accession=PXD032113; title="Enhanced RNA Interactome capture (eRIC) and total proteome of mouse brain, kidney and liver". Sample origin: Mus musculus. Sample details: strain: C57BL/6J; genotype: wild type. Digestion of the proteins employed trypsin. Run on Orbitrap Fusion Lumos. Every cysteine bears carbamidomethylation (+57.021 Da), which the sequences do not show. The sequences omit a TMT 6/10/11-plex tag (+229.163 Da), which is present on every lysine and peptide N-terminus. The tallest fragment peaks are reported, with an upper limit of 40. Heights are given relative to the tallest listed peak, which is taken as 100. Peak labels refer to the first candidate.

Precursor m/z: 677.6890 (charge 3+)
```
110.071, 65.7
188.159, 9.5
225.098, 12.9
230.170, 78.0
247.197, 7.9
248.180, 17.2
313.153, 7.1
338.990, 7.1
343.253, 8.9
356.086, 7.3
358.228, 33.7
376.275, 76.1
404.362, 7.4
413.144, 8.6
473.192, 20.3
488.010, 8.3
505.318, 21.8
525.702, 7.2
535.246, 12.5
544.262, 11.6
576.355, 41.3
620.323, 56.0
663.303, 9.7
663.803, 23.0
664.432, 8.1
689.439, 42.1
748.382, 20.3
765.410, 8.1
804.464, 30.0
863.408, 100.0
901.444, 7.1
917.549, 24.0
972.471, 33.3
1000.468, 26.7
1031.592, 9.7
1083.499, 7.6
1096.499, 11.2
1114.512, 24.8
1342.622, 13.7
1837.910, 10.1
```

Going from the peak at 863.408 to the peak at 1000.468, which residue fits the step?
The gap equals 137.060 and corresponds to histidine (H), which has a residue mass of 137.059.

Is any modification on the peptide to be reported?
Nope.

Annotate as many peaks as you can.
y1 +K: 376.275
y2 +E: 505.318
y3 +A: 576.355
y4 +L: 689.439
y5 +D: 804.464
y6 +L: 917.549
y7 +N: 1031.592
b1 +Q: 358.228
b3 +FD: 620.323
b4 +Q: 748.382
b5 +D: 863.408
b6 +H: 1000.468
b7 +N: 1114.512
b9 +LD: 1342.622
b7-H2O: 1096.499
b9-NH3++: 663.303
a6: 972.471
immonium H: 110.071
whole tag: 230.170

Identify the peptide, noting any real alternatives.
  QFDQDHNLDLAEK (high)